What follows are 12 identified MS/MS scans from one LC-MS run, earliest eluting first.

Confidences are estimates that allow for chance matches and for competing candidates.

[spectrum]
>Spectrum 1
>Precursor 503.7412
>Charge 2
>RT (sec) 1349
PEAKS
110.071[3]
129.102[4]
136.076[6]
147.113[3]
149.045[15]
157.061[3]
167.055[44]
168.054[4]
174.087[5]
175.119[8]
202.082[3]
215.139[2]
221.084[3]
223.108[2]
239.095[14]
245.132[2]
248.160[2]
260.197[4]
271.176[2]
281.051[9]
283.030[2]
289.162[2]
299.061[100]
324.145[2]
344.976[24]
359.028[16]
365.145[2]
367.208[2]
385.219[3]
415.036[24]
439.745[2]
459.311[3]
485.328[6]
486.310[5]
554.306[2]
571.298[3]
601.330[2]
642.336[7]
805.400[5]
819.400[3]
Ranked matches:
1) NSYAWHTK: 90%
Elemental formula: C46H63N13O13; Precursor error: +1.0 ppm; Cleavages seen: 6 of 7
Annotated peaks: 147.11 -> y1; 248.16 -> y2; 385.22 -> y3; 571.30 -> y4; 642.34 -> y5; 805.40 -> y6; 202.08 -> b2; 365.15 -> b3; 129.10 -> y1-H2O; 367.21 -> y3-H2O; 174.09 -> a2; 110.07 -> immonium H; 136.08 -> immonium Y

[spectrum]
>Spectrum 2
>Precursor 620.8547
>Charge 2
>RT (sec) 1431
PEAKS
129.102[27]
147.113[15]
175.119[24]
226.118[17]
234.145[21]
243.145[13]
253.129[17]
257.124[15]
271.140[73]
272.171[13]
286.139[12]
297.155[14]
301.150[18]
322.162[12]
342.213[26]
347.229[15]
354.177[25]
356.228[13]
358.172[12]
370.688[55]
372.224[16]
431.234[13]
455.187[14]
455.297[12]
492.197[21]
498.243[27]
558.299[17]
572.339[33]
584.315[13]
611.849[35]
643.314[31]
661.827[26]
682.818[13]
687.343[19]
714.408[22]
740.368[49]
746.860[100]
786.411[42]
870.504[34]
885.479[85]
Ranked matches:
1) LK(+114.04)VVENTAPR: 99%
Elemental formula: C53H93N17O17; Precursor error: +1.1 ppm; Cleavages seen: 6 of 9
Annotated peaks: 175.12 -> y1; 272.17 -> y2; 558.30 -> y5; 687.34 -> y6; 786.41 -> y7; 885.48 -> y8; 356.23 -> b2; 455.30 -> b3; 271.14 -> y5-NH3 2+; 611.85 -> p-H2O 2+

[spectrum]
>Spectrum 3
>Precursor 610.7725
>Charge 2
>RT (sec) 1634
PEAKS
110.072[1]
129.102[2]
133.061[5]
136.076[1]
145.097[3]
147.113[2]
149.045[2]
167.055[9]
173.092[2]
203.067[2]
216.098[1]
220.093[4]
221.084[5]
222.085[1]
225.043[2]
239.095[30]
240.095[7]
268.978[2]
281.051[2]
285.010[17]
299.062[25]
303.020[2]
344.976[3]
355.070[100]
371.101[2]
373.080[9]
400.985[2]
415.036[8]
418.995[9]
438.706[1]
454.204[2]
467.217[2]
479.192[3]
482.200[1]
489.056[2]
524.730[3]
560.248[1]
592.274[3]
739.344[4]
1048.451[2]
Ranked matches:
1) TADGHFLGC(+57.02)DK: 90%
Elemental formula: C51H77N15O18S; Precursor error: +1.0 ppm; Cleavages seen: 8 of 10
Annotated peaks: 147.11 -> y1; 479.19 -> y4; 592.27 -> y5; 739.34 -> y6; 438.71 -> y7 2+; 467.22 -> y8 2+; 1048.45 -> y9; 524.73 -> y9 2+; 560.25 -> y10 2+; 173.09 -> b2; 482.20 -> b5; 129.10 -> y1-H2O; 145.10 -> a2; 454.20 -> a5; 110.07 -> immonium H

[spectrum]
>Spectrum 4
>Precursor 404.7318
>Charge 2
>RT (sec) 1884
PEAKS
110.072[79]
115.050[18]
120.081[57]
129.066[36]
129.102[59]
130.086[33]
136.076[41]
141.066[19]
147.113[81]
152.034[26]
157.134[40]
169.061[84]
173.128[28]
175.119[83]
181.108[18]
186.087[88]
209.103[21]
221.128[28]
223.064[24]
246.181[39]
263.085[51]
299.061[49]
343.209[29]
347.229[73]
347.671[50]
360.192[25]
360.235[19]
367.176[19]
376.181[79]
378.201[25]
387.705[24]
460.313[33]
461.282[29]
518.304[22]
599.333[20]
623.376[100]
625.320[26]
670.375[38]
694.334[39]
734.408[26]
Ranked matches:
1) GQYLTVK: 99%
Elemental formula: C37H61N9O11; Precursor error: -0.0 ppm; Cleavages seen: 5 of 6
Annotated peaks: 147.11 -> y1; 246.18 -> y2; 347.23 -> y3; 460.31 -> y4; 623.38 -> y5; 186.09 -> b2; 129.10 -> y1-H2O; 130.09 -> y1-NH3; 734.41 -> y6-NH3; 169.06 -> b2-NH3; 360.19 -> int(YLT-H2O); 378.20 -> int(YLT); 136.08 -> immonium Y

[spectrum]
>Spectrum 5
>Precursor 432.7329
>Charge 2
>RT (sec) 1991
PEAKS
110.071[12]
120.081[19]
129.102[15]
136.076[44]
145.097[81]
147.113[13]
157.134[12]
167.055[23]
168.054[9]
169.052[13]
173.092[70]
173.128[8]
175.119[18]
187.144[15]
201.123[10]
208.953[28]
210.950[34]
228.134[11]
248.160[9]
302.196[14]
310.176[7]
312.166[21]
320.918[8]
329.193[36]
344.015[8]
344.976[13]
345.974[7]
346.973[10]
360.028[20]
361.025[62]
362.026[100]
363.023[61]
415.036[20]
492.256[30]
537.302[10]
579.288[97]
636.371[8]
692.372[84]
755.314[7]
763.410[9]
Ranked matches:
1) TALSYPGR: 99%
Elemental formula: C38H61N11O12; Precursor error: +1.3 ppm; Cleavages seen: 6 of 7
Annotated peaks: 175.12 -> y1; 329.19 -> y3; 492.26 -> y4; 579.29 -> y5; 692.37 -> y6; 763.41 -> y7; 173.09 -> b2; 312.17 -> y3-NH3; 145.10 -> a2; 173.13 -> int(LS-CO); 201.12 -> int(LS); 136.08 -> immonium Y

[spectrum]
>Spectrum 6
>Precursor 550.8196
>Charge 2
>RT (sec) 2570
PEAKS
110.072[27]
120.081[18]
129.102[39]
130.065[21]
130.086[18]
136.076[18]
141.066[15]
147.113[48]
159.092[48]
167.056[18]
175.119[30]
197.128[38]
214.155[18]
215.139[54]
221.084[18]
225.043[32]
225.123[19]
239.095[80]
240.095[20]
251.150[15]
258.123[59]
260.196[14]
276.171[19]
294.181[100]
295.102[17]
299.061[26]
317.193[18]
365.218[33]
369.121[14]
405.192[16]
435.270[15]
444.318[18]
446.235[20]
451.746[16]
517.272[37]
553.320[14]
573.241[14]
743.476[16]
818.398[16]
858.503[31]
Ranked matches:
1) ELDGK(+114.04)ALLK: 99%
Elemental formula: C48H85N13O16; Precursor error: +0.8 ppm; Cleavages seen: 5 of 8
Annotated peaks: 147.11 -> y1; 260.20 -> y2; 444.32 -> y4; 743.48 -> y6; 858.50 -> y7; 129.10 -> y1-H2O; 130.09 -> y1-NH3; 225.12 -> b2-H2O; 215.14 -> a2
Probable second peptide in the scan: TGYHNPC(+57.02)GGWAEAAR [z=3] - 175.12 -> y1; 317.19 -> y3; 446.24 -> y4; 517.27 -> y5; 573.24 -> b5

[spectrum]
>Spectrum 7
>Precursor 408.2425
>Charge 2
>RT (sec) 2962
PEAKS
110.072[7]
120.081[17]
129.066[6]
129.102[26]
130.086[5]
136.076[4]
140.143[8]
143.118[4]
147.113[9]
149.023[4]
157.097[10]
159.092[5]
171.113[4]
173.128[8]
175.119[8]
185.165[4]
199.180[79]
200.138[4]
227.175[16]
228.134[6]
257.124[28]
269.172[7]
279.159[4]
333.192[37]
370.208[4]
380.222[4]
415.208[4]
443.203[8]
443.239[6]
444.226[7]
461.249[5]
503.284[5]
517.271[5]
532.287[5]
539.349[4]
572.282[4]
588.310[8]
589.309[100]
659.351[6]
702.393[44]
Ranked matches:
1) ILGAQWK: 99%
Elemental formula: C39H62N10O9; Precursor error: +0.4 ppm; Cleavages seen: 6 of 6
Annotated peaks: 147.11 -> y1; 333.19 -> y2; 461.25 -> y3; 532.29 -> y4; 589.31 -> y5; 702.39 -> y6; 227.18 -> b2; 129.10 -> y1-H2O; 130.09 -> y1-NH3; 443.24 -> y3-H2O; 444.23 -> y3-NH3; 572.28 -> y5-NH3; 199.18 -> a2; 129.07 -> int(GA); 143.12 -> int(LG-CO); 171.11 -> int(LG); 257.12 -> int(GAQ); 370.21 -> int(LGAQ); 443.20 -> int(GAQW); 159.09 -> immonium W

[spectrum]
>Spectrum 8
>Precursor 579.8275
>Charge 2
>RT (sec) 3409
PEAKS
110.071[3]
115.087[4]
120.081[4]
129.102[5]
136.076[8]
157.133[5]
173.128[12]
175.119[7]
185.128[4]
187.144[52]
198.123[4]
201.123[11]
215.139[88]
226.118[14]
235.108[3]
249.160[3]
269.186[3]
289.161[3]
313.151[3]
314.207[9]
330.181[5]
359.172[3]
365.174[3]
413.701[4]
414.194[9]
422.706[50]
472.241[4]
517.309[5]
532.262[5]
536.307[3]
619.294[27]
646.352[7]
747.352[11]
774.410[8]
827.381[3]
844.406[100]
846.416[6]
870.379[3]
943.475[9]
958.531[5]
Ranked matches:
1) SLIAQESAAIR: 90%
Elemental formula: C49H87N15O17; Precursor error: +0.0 ppm; Cleavages seen: 7 of 10
Annotated peaks: 175.12 -> y1; 517.31 -> y5; 646.35 -> y6; 774.41 -> y7; 958.53 -> y9; 536.31 -> y10 2+; 201.12 -> b2; 314.21 -> b3; 173.13 -> a2
Probable second peptide in the scan: TLVPQSGWGGR [z=2] - 215.14 -> b2; 289.16 -> y3; 532.26 -> y5; 619.29 -> y6; 747.35 -> y7; 844.41 -> y8; 943.48 -> y9

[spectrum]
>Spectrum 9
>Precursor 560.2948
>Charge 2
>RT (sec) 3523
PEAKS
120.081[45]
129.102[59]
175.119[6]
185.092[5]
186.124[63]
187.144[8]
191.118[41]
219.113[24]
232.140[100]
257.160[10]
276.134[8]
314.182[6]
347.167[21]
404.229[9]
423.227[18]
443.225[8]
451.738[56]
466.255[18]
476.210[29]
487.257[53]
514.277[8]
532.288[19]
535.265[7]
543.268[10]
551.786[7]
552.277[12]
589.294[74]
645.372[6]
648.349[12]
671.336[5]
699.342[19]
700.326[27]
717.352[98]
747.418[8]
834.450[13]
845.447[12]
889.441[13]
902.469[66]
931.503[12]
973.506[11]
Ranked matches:
1) STPSVLC(+57.02)LSR: 90%
Elemental formula: C46H82N14O16S; Precursor error: -0.3 ppm; Cleavages seen: 6 of 9
Annotated peaks: 175.12 -> y1; 535.27 -> y4; 648.35 -> y5; 747.42 -> y6; 834.45 -> y7; 931.50 -> y8; 466.26 -> y8 2+; 551.79 -> p-NH3 2+

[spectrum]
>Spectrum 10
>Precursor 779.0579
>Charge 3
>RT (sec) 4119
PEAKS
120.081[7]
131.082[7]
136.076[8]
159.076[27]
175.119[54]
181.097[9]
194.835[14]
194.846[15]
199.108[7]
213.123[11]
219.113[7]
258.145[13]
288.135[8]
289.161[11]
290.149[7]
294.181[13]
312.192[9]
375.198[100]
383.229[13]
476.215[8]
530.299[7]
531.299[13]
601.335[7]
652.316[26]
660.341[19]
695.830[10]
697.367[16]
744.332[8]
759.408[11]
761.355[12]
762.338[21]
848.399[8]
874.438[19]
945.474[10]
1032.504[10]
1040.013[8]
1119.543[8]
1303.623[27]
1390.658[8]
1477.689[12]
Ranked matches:
1) SAVPTLAFASSPSSSADVEK(+114.04)GGR: 99%
Elemental formula: C98H159N29O37; Precursor error: +2.9 ppm; Cleavages seen: 15 of 22
Annotated peaks: 175.12 -> y1; 289.16 -> y3; 531.30 -> y4; 660.34 -> y5; 759.41 -> y6; 874.44 -> y7; 945.47 -> y8; 1032.50 -> y9; 1119.54 -> y10; 1303.62 -> y12; 652.32 -> y12 2+; 695.83 -> y13 2+; 1477.69 -> y14; 848.40 -> y16 2+; 159.08 -> b2; 258.15 -> b3; 131.08 -> a2; 181.10 -> int(PT-H2O); 199.11 -> int(PT); 219.11 -> int(AF); 290.15 -> int(AFA); 294.18 -> int(PTL-H2O); 312.19 -> int(PTL); 383.23 -> int(PTLA); 530.30 -> int(PTLAF); 601.34 -> int(PTLAFA); 120.08 -> immonium F

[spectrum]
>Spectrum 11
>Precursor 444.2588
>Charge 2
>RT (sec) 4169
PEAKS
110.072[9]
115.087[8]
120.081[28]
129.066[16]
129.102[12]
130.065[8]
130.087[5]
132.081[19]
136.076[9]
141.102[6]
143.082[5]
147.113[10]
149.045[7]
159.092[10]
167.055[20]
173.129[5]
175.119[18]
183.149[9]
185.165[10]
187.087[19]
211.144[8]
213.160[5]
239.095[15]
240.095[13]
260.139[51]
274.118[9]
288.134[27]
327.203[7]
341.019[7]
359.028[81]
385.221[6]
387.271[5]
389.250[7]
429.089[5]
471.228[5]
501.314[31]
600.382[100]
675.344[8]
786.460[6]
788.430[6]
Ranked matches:
1) TWVNLVR: 99%
Elemental formula: C41H66N12O10; Precursor error: +0.6 ppm; Cleavages seen: 5 of 6
Annotated peaks: 175.12 -> y1; 387.27 -> y3; 501.31 -> y4; 600.38 -> y5; 786.46 -> y6; 288.13 -> b2; 385.22 -> y6-NH3 2+; 260.14 -> a2; 185.17 -> int(LV-CO); 213.16 -> int(LV); 327.20 -> int(VNL); 159.09 -> immonium W

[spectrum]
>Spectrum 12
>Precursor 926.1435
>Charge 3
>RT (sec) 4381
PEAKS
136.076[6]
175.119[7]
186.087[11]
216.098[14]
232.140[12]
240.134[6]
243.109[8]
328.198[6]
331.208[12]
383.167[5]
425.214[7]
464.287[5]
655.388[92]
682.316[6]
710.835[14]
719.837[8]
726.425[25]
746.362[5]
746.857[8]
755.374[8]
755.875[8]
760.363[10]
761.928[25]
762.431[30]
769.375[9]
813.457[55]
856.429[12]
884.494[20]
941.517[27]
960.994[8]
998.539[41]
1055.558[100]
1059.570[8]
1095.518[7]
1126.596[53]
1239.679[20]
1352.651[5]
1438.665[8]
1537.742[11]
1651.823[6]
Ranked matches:
1) GQGTVLYHPGAGGDAGVLAGGGASAPGAVVGR: 99%
Elemental formula: C119H190N38O39; Precursor error: +1.2 ppm; Cleavages seen: 16 of 31
Annotated peaks: 175.12 -> y1; 232.14 -> y2; 331.21 -> y3; 655.39 -> y7; 328.20 -> y7 2+; 726.43 -> y8; 813.46 -> y9; 884.49 -> y10; 941.52 -> y11; 998.54 -> y12; 1055.56 -> y13; 1126.60 -> y14; 1239.68 -> y15; 960.99 -> y24 2+; 186.09 -> b2; 243.11 -> b3; 856.43 -> b8; 1438.67 -> b16; 719.84 -> b16 2+; 1537.74 -> b17; 769.38 -> b17 2+; 425.21 -> b5-H2O; 682.32 -> b15-H2O 2+; 710.84 -> b16-H2O 2+; 760.36 -> b17-H2O 2+; 216.10 -> int(GAS); 136.08 -> immonium Y

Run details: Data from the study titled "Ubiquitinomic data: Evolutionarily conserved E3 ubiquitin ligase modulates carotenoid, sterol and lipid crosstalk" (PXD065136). Species of origin: Phaffia rhodozyma. Proteins were extracted from 12 h cultures in urea buffer, alkylated with iodoacetamide, digested with trypsin and desalted on C18. K-ε-GG peptides were enriched by antibody. Analysis used nanoLC C18 on a Q Exactive HF-X in positive mode, DDA top20 with HCD. Experimental condition: strain: CBS 6938; genotype: wild type; material: cells; time: 12 h culture; extract: K-ε-GG ubiquitin remnant peptide enrichment. Proteins were subjected to digestion with trypsin. Measured on Q Exactive HF-X (HCD).